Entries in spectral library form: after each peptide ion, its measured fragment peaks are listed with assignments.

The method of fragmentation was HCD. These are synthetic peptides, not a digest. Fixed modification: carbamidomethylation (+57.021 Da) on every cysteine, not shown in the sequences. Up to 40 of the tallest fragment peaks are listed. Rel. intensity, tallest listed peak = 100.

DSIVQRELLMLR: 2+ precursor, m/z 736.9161
112.087 -- 5 "Imm-R-NH3", 129.102 -- 5, 158.092 -- 8 "y1-NH3", 173.129 -- 7 "SI-CO internal", 175.119 -- 61 "y1", 201.124 -- 5 "SI internal",
203.066 -- 11 "b2", 217.137 -- 7 "LM-CO internal", 243.115 -- 4, 245.132 -- 6 "LM internal", 271.176 -- 13 "y2-NH3", 288.203 -- 7 "y2",
298.140 -- 29 "b3-H2O", 316.150 -- 21 "b3", 402.217 -- 7 "y3-NH3", 415.218 -- 5 "b4", 419.243 -- 10 "y3", 532.327 -- 9 "y4",
579.346 -- 5 "y9^2", 645.412 -- 15 "y5", 679.403 -- 100 "y11^2", 699.381 -- 5 "b6", 706.407 -- 6, 727.911 -- 12 "parent-H2O^2",
728.407 -- 24 "parent-NH3^2", 774.456 -- 19 "y6", 828.424 -- 10 "b7", 913.524 -- 22 "y7-NH3", 941.507 -- 13 "b8", 1024.567 -- 11,
1026.594 -- 7 "a9", 1041.587 -- 31 "y8-NH3", 1054.590 -- 22 "b9", 1070.603 -- 5, 1140.656 -- 27 "y9-NH3", 1157.641 -- 10 "a10",
1185.628 -- 18 "b10", 1270.713 -- 14 "a11", 1298.716 -- 9 "b11", 1316.726 -- 6
Probability: 99%

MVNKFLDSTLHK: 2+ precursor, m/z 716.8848
104.052 -- 12 "Imm-M", 110.071 -- 61 "Imm-H", 120.079 -- 16 "Imm-F", 129.102 -- 75 "y1-H2O", 130.085 -- 16 "y1-NH3", 136.076 -- 29,
147.113 -- 23 "y1", 158.099 -- 14, 203.121 -- 88 "a2", 209.090 -- 14, 226.118 -- 35, 231.116 -- 38 "b2",
243.144 -- 62 "NK internal", 266.161 -- 36 "y2-H2O", 284.171 -- 59 "y2", 292.127 -- 17, 345.159 -- 25 "b3", 544.808 -- 19 "y9^2",
585.338 -- 31 "y5", 586.333 -- 13, 593.315 -- 13 "y10-NH3^2", 601.832 -- 36 "y10^2", 602.320 -- 25, 620.319 -- 29 "b5",
684.866 -- 24, 689.833 -- 21, 700.363 -- 29 "y6", 707.866 -- 17, 708.370 -- 41 "parent-NH3^2", 813.446 -- 67 "y7",
848.427 -- 14 "b7", 942.491 -- 17, 960.514 -- 100 "y8", 962.511 -- 13, 1016.491 -- 15, 1087.545 -- 27,
1088.608 -- 31 "y9", 1089.591 -- 12, 1149.583 -- 13, 1202.651 -- 30 "y10"
Probability: 99%

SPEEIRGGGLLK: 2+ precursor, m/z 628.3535
129.102 -- 58 "y1-H2O", 130.086 -- 51 "y1-NH3", 147.113 -- 100 "y1", 157.097 -- 29 "a2", 185.092 -- 24 "b2", 227.103 -- 6 "PE internal",
242.186 -- 9 "y2-H2O", 260.197 -- 48 "y2", 296.124 -- 7 "b3-H2O", 314.135 -- 12 "b3", 407.268 -- 6 "y8^2", 441.246 -- 7,
442.217 -- 10 "b9^2", 443.178 -- 15 "b4", 455.244 -- 7, 471.791 -- 11 "y9^2", 484.762 -- 42, 498.759 -- 22 "b10^2",
527.306 -- 6 "y10-H2O^2", 536.313 -- 12 "y10^2", 541.304 -- 10, 544.345 -- 10 "y6", 555.301 -- 8 "b11^2", 576.326 -- 7 "y11-NH3^2",
584.838 -- 78 "y11^2", 613.349 -- 16, 619.350 -- 27 "parent-H2O^2", 700.447 -- 12 "y7", 712.362 -- 9 "b6", 813.535 -- 17 "y8",
883.427 -- 25 "b9", 909.480 -- 7, 925.533 -- 7, 942.572 -- 19 "y9", 968.516 -- 39 "a10", 996.511 -- 95 "b10",
1071.617 -- 23 "y10", 1081.600 -- 45 "a11", 1109.595 -- 65 "b11", 1127.606 -- 10
Probability: 99%

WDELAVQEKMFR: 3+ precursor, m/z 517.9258
120.081 -- 34 "Imm-F", 129.102 -- 61, 130.065 -- 21, 132.081 -- 20, 159.092 -- 84 "Imm-W", 170.060 -- 77,
171.113 -- 20 "AV internal", 175.119 -- 22 "y1", 199.180 -- 62, 227.175 -- 28, 242.150 -- 32, 245.077 -- 31 "DE internal",
285.087 -- 49, 358.160 -- 21 "DEL internal", 411.203 -- 24 "y6-NH3^2", 453.228 -- 25 "y3", 469.250 -- 28 "y7^2", 504.279 -- 22,
504.768 -- 59 "y8^2", 559.300 -- 18, 559.794 -- 30, 561.308 -- 49 "y9^2", 568.308 -- 23, 581.322 -- 25 "y4",
616.826 -- 27 "y10-H2O^2", 624.851 -- 100, 625.839 -- 27, 626.331 -- 19, 674.384 -- 24, 681.394 -- 46,
683.347 -- 28 "y11^2", 683.846 -- 30 "y11^2 13C", 710.364 -- 39 "y5", 765.440 -- 24, 838.425 -- 60 "y6", 844.491 -- 27,
864.513 -- 21, 937.492 -- 33 "y7", 1007.553 -- 42, 1008.540 -- 47
Probability: 99%